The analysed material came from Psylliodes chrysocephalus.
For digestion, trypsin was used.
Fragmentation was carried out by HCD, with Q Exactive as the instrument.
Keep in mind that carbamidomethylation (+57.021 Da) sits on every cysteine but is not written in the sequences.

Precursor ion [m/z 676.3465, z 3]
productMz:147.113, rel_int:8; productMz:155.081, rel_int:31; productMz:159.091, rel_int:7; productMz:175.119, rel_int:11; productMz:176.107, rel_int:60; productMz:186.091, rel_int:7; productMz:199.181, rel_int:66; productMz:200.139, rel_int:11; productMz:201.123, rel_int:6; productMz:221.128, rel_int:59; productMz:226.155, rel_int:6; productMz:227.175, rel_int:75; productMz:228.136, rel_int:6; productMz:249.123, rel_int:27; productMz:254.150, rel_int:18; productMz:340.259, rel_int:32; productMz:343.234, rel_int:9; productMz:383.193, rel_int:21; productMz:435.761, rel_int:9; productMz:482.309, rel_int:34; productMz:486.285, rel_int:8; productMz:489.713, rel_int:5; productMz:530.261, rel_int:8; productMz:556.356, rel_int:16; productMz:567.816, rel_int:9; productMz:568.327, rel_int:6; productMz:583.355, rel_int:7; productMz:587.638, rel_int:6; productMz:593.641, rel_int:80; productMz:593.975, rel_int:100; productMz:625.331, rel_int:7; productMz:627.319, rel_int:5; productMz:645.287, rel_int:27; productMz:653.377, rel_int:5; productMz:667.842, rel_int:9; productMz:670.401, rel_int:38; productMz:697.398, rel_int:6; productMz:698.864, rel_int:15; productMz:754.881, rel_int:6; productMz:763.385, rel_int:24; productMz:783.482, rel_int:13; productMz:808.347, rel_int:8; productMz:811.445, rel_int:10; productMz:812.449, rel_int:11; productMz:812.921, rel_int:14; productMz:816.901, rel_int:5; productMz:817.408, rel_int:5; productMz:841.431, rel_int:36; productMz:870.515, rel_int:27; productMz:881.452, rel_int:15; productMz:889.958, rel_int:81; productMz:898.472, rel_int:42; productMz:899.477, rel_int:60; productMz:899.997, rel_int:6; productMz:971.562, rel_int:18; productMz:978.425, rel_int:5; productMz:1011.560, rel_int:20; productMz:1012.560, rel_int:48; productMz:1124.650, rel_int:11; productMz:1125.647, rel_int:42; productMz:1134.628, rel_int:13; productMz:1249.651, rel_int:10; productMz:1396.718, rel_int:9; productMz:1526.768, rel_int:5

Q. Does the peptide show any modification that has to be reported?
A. Negative.

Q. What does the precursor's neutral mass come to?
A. With 1.00728 as the proton mass, (m/z − 1.00728) × 3 = 2026.018 Da.

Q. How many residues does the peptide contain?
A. Length: 18 residues.

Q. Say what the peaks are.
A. 147.113 [y1] | 343.234 [y3] | 556.356 [y5] | 670.401 [y6] | 783.482 [y7] | 870.515 [y8] | 435.761 [y8^2+] | 971.562 [y9] | 486.285 [y9^2+] | 1134.628 [y10] | 567.816 [y10^2+] | 1249.651 [y11] | 625.331 [y11^2+] | 1396.718 [y12] | 698.864 [y12^2+] | 763.385 [y13^2+] | 812.921 [y14^2+] | 841.431 [y15^2+] | 889.958 [y16^2+] | 593.641 [y16^3+] | 627.319 [y17^3+] | 249.123 [b2] | 482.309 [y4-17] | 653.377 [y6-17] | 881.452 [y16-17^2+] | 221.128 [a2] | 254.150 [PGV internal] | 383.193 [PGVE internal] | 530.261 [PGVEF internal] | 645.287 [PGVEFD internal] | 593.975 [y16^3+ isotope]

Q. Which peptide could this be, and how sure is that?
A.
* FTPGVEFDYTSLNGRPVK | confident, 99%
Looks chimeric with: LIIISNNTPPLR (2+, m/z 675.91): 175.119 [y1] | 227.175 [b2] | 340.259 [b3] | 583.355 [y5] | 697.398 [y6] | 811.445 [y7] | 898.472 [y8] | 1011.560 [y9]